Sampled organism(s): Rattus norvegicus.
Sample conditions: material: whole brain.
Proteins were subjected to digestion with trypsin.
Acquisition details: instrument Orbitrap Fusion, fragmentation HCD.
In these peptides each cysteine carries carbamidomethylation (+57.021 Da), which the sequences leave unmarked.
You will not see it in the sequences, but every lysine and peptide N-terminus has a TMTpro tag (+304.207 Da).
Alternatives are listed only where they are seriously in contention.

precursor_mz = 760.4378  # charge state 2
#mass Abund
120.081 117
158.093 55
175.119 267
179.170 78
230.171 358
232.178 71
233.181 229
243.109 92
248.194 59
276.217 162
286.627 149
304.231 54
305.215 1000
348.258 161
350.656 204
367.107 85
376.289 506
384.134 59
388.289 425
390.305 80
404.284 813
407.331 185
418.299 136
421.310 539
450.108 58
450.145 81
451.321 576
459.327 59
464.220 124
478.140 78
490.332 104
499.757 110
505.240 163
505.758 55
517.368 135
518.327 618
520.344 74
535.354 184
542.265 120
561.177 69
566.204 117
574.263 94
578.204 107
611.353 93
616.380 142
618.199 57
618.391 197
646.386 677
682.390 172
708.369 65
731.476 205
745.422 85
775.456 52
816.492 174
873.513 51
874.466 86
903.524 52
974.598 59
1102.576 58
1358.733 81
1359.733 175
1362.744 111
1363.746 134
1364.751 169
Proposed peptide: LVEEEASILGR
Match probability: 90%
Modified residues: only the fixed ones
Matched intensity: 18%
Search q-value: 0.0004
Protein's organism: Rattus norvegicus
Fragment assignments:
175.119 y1
616.380 y6
745.422 y7
874.466 y8
1102.576 y10
418.299 b1
517.368 b2
775.456 b4
158.093 y1-17
390.305 a1
305.215 intact tag